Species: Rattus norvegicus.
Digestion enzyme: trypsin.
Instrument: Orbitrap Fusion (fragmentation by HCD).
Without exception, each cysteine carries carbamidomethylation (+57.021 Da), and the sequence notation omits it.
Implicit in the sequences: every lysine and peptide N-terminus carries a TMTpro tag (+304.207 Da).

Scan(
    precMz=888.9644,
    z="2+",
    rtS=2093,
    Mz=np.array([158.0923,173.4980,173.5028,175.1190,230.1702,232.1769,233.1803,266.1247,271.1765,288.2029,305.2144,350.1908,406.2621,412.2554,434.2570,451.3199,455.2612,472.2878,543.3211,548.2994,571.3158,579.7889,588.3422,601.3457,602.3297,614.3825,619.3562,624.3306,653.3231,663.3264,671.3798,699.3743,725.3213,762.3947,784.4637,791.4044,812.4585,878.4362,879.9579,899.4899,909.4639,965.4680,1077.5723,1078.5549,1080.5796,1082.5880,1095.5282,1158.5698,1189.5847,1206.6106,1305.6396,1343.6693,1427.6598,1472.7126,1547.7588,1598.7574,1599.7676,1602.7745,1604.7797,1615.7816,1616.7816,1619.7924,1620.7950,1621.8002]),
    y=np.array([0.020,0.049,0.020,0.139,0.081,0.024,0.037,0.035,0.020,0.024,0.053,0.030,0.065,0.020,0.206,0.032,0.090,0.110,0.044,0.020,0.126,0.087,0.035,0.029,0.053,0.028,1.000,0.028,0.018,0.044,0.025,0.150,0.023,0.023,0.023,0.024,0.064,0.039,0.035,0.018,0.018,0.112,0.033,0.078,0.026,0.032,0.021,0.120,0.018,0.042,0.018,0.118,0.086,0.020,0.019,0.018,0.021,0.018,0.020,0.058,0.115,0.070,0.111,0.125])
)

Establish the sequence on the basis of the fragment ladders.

Precursor: m/z 888.9644; charge: 2+; neutral mass: 1775.914 Da.

y ions read from the C-terminal end; the starting point is water plus a proton (19.018):
y1 175.1190: +156.1012 = R
y2 288.2029: +113.0839 = L/I
y4 472.2878: +184.0849 = maybe P + S; order not shown
y5 619.3562: +147.0684 = F
y7 791.4044: +172.0482 = maybe D + G; order not shown
y8 878.4362: +87.0318 = S
y9 965.4680: +87.0318 = S
y10 1078.5549: +113.0869 = L/I
y11 1206.6106: +128.0557 = Q
y12 1343.6693: +137.0587 = H
Gap from the last y ion to MH+: 433.25 = E with the terminal +304.21

b-ion ladder, read starting at the N-terminus, from a single proton (1.007):
b1 434.2570: +433.2497 = E with the terminal +304.21
b2 571.3158: +137.0588 = H
b3 699.3743: +128.0585 = Q
b4 812.4585: +113.0842 = L/I
b5 899.4899: +87.0314 = S
b 1158.5698: +259.0799 = maybe C(+57.02) + V, or M + Q; order not shown
b 1305.6396: +147.0698 = F

Combined: EHQLSS{172.0482}F{184.0849}LR. These steps give only the mass of each gap. I and L are not distinguished.

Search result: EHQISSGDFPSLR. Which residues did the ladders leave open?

The gap of 172.0482 is GD, calculated 172.048.
The gap of 184.0849 is PS, calculated 184.085.
Calculated mass 1775.913 Da; observed 1775.914 Da.

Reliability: secure
Marked peaks: y1+ 175.1190, y2+ 288.2029, y4+ 472.2878, y5+ 619.3562, y7+ 791.4044, y8+ 878.4362, y9+ 965.4680, y10+ 1078.5549, y11+ 1206.6106, y12+ 1343.6693, b1+ 434.2570, b2+ 571.3158, b3+ 699.3743, b4+ 812.4585, b5+ 899.4899, b8+ 1158.5698, b8++ 579.7889, b9+ 1305.6396, b9++ 653.3231, y1-NH3+ 158.0923, y2-NH3+ 271.1765, y4-NH3+ 455.2612, y5-H2O+ 601.3457, y5-NH3+ 602.3297, y11-NH3+ 1189.5847, a1+ 406.2621, a2+ 543.3211, a3+ 671.3798, a4+ 784.4637, p-H2O++ 879.9579, int. HQ 266.1247, intact tag 305.2144